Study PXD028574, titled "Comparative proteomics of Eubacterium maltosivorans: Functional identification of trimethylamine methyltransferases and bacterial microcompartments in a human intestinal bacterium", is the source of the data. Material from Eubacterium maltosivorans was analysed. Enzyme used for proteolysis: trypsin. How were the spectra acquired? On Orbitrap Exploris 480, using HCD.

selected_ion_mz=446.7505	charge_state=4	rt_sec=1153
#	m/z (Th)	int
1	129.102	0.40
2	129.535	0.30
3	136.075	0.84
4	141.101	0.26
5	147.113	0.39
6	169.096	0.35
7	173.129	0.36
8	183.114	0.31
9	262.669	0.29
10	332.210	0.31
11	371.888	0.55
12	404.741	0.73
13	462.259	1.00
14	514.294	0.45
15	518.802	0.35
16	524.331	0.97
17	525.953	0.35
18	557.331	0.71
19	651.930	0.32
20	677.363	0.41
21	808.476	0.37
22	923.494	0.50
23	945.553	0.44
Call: TVKGQYAIDGAGVHLVR
Match probability: 0.90
Also possible: none
PTMs: none
Molecular formula: C79H130N24O23
Monoisotopic mass: 1782.9741 Da
Share of listed intensity explained: 60%
Bond coverage: 6 of 16
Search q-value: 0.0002
Protein match: Pirin family protein (CPZ25_003805, A0A4P9C558)
Location: 9-25
Species: Eubacterium maltosivorans
Order taken from the database: T1-Q5, G10-V13, H14-R17
Marked peaks: 524.33 is y4 | 262.67 is y4++ | 808.48 is y8 | 404.74 is y8++ | 923.49 is y9 | 462.26 is y9++ | 518.80 is y10++ | 514.29 is b5 | 677.36 is b6 | 183.11 is b2-H2O | 173.13 is a2 | 136.08 is Y immonium